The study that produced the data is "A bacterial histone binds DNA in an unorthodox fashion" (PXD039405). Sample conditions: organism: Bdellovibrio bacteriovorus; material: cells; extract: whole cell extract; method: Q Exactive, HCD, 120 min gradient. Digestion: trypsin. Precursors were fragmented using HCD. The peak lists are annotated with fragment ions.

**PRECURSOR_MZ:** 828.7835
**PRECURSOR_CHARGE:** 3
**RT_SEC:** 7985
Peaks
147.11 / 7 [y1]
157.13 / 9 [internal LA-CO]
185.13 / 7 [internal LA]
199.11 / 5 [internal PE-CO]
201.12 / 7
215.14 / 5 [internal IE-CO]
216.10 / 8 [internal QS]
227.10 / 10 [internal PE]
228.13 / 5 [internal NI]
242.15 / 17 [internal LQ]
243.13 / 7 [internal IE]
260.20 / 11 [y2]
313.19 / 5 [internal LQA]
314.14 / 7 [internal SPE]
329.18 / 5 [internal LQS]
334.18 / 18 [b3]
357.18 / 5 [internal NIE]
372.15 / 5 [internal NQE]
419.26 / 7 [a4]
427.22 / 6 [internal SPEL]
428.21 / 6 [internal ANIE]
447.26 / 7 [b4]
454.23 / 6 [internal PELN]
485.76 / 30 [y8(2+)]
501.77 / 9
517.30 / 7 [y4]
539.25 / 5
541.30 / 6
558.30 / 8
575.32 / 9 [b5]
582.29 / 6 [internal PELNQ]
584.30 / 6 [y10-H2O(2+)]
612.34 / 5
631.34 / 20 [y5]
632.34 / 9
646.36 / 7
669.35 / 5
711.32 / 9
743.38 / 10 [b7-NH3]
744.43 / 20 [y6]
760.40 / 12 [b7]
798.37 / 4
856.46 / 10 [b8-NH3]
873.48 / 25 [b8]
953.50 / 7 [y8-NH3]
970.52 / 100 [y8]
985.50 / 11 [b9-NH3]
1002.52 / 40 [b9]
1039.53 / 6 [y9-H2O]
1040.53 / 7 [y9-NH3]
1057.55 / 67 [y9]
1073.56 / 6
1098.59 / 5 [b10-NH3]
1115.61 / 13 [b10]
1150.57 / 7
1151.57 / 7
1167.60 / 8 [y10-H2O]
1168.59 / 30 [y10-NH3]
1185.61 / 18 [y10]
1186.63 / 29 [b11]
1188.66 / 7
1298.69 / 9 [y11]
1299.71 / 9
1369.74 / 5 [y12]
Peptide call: LGYLQANIELALQSPELNQELK - 0.99
Modified residues: none
Chemical formula: C111H182N28O36
Mass error: +0.6 ppm
Explained intensity: 86%
Bond coverage: 16 of 21
Organism: Bdellovibrio bacteriovorus
Measured neutral mass: 2483.329 Da
Stretches of unproven order: L1-Y3, A6-N7, P15-E16, Q19-E20